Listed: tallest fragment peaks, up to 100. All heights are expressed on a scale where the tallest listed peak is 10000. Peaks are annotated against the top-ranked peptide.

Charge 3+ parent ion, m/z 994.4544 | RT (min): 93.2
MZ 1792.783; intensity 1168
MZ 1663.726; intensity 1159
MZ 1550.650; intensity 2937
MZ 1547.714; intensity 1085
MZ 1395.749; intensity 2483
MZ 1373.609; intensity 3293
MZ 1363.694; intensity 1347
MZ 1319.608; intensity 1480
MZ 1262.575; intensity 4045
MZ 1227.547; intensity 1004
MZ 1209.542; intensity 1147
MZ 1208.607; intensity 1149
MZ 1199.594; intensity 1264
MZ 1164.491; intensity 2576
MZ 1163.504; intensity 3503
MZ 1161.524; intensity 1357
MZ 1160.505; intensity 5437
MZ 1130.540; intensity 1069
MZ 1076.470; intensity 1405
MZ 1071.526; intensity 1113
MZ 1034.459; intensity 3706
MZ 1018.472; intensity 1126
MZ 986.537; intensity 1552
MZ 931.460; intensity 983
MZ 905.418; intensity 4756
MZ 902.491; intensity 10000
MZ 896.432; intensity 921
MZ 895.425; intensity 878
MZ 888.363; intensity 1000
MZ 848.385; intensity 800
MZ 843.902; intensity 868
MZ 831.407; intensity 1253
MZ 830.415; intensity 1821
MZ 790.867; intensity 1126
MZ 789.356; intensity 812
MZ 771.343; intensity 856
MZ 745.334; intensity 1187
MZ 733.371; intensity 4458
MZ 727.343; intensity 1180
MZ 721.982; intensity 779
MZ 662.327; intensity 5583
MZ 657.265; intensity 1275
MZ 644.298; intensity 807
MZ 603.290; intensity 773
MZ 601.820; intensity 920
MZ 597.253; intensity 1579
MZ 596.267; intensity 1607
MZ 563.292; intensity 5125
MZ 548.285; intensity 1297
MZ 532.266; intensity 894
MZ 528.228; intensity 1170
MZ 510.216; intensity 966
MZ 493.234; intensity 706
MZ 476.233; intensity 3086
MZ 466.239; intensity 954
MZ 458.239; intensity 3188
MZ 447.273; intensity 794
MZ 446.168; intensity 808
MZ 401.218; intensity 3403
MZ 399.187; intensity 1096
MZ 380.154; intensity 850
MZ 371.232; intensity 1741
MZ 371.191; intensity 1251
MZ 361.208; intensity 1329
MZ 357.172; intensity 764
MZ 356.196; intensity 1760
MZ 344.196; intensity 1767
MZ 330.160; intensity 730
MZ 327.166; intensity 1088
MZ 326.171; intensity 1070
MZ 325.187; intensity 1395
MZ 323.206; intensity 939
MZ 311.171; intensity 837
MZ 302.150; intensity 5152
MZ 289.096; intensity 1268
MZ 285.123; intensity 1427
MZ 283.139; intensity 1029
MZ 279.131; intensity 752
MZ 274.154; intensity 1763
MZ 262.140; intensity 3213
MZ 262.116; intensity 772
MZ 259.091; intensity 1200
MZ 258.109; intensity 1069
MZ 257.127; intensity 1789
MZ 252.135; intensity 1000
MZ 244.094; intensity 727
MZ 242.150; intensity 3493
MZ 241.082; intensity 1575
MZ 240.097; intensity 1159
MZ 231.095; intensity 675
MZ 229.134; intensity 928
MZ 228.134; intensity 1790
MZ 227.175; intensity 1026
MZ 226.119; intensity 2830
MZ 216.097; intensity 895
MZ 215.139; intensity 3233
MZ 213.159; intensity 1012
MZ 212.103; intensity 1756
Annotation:
y2 262.140
y3 361.208
y4 476.233
y6 733.371
y7 848.385
y8 905.418
y9 1034.459
y10 1163.504
y11 1262.575
y13 1550.650
y14 1663.726
y15 1792.783
y18^2+ 1076.470
y20^2+ 1160.505
b2 302.150
b3 401.218
b4 548.285
b5 662.327
b7 830.415
b8 931.460
y12-17 1373.609
a2 274.154
int NPA 283.139
int PVF 344.196
int PATE 399.187
int PVFN 458.239
int PATEE 528.228
int PATEEE 657.265
Best match: (cam)-FPVFNPATEEELC(cam)QVEEGDKEDVDK
Estimated confidence: 70%
Measured neutral mass: 2980.341 Da

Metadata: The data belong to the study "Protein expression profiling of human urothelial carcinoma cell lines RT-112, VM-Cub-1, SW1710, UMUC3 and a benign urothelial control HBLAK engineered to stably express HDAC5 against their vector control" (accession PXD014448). This sample is of Homo sapiens origin. Sample conditions: strain: UM-UC-3; material: cultured cells; genotype: empty vector control; health: urothelial carcinoma; medium: DMEM GlutaMAX with 10% fetal calf serum. The proteins underwent trypsin digestion. Spectra were recorded on Q Exactive using HCD fragmentation.